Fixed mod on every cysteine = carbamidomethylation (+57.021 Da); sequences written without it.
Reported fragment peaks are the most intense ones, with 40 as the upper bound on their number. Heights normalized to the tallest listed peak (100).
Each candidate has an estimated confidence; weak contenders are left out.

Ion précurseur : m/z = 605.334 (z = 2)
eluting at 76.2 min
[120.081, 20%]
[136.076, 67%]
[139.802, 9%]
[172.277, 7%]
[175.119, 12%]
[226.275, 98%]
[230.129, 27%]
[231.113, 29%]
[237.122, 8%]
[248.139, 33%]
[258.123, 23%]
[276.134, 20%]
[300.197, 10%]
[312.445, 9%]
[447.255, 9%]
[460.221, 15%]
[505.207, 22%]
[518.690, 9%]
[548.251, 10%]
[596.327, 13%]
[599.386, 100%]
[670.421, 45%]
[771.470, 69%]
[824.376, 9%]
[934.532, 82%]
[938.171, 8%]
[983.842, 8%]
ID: QFYTAPTLLR
Assignment confidence: confident
Lower-ranked matches: nothing close
Elemental formula: C57H88N14O15
Calculated monoisotopic mass: 1208.6554 Da
Explained intensity: 64%
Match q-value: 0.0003
Fragment annotation:
175.12,y_1
599.39,y_5
300.20,y_5²⁺
670.42,y_6
771.47,y_7
934.53,y_8
276.13,b_2
258.12,b_2-H2O
248.14,a_2
596.33,precursor-H2O²⁺
120.08,immonium F
136.08,immonium Y

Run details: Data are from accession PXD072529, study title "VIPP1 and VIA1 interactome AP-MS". Species listed for the study: Synechocystis sp. PCC 6803 and Chlamydomonas reinhardtii. Conditions of this sample: extract: co-immunoprecipitation eluate, in-gel trypsin digest. Protein digestion was performed with trypsin. How were the ions fragmented? By HCD.